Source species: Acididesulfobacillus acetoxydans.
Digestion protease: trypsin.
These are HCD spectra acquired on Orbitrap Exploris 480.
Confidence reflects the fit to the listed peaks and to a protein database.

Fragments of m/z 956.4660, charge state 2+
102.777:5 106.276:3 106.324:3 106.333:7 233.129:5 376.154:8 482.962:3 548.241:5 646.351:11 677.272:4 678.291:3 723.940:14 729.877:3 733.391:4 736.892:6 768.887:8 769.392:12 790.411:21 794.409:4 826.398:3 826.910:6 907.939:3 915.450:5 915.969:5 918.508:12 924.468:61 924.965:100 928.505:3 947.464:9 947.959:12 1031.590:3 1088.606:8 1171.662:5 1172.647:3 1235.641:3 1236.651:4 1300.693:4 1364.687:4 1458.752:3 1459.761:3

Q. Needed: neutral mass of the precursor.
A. Take the m/z, subtract 1.00728, multiply what remains by 2, and you get 1910.917 Da.

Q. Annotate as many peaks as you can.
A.
- a(2), 233.129
- b(3), 376.154
- b(5), 548.241
- y(6), 646.351
- b(6), 677.272
- y(7), 733.391
- y(15)-CH4SO 2+, 736.892
- y(15) 2+, 768.887
- y(15) 2+ iso1, 769.392
- y(8), 790.411
- y(16)-CH4SO 2+, 794.409
- y(16) 2+, 826.398
- y(17) 2+, 907.939
- y(9), 918.508
- precursor-CH4SO 2+, 924.468
- precursor-CH4SO 2+ iso1, 924.965
- precursor-H2O 2+, 947.464
- precursor-NH3 2+, 947.959
- y(10), 1031.590
- y(11), 1088.606
- y(12), 1235.641
- y(12) iso1, 1236.651
- y(13)-CH4SO, 1300.693
- y(13), 1364.687

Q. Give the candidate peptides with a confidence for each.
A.
1) PYDTAEM(ox)GLKGSPTSVSR [0.99]

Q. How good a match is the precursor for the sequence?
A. m/z calculated: 956.4595. Resulting error: +6.8 ppm.

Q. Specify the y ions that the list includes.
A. y6, y7, y8, y9, y10, y11, y12, y13, y15, y16 and y17.

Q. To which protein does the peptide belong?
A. Electron transfer flavoprotein small subunit (DEACI_2541, A0A8S0WZA0), residues 213 to 230.

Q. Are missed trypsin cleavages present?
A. The missed-cleavage count is 1, with no cut after K10.